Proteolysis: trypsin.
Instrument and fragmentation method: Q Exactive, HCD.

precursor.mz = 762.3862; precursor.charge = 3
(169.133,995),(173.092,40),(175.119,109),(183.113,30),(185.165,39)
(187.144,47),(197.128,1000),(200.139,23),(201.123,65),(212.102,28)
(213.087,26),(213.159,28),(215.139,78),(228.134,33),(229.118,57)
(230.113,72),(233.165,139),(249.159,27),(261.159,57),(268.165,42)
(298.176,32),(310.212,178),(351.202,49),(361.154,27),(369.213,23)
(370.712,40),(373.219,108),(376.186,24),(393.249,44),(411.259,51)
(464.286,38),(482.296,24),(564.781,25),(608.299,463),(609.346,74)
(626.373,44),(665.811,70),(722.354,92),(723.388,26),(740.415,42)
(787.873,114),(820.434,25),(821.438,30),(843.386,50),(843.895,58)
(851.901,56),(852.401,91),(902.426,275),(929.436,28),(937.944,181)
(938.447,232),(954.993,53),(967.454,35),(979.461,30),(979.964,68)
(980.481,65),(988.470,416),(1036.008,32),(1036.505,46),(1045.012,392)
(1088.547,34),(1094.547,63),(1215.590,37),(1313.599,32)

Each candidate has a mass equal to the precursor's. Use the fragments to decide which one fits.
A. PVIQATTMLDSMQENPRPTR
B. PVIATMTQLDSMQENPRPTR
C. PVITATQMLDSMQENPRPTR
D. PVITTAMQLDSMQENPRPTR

C = PVITATQMLDSMQENPRPTR. Matched b and y ions: 16 for A, 17 for B, 21 for C and 18 for D.

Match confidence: very strong, 99%
Marked peaks: a2 (169.133), int(TA) (173.092), y1 (175.119), int(VI-CO) (185.165), int(IT-CO) (187.144), b2 (197.128), int(LD-CO) (201.123), int(NP) (212.102), int(VI) (213.159), int(IT) (215.139), int(LD) (229.118), int(TQ) (230.113), b3 (310.212), int(TQM) (361.154), y6 2+ (370.712), y3 (373.219), b4-H2O (393.249), b4 (411.259), b5-H2O (464.286), b5 (482.296), y9 2+ (564.781), y10 2+ (608.299), y5-NH3 (609.346), y5 (626.373), y11 2+ (665.811), y12 2+ (722.354), y6-NH3 (723.388), y6 (740.415), y13 2+ (787.873), y14-NH3 2+ (843.386), y14-NH3 2+ iso1 (843.895), y14 2+ (851.901), y14 2+ iso1 (852.401), y15 2+ (902.426), y16-NH3 2+ (929.436), y16 2+ (937.944), y16 2+ iso1 (938.447), y17-H2O 2+ (979.461), y17-NH3 2+ (979.964), y17 2+ (988.470), y18-H2O 2+ (1036.008), y18-NH3 2+ (1036.505), y18 2+ (1045.012), y19 2+ (1094.547), y10 (1215.590), y11-NH3 (1313.599)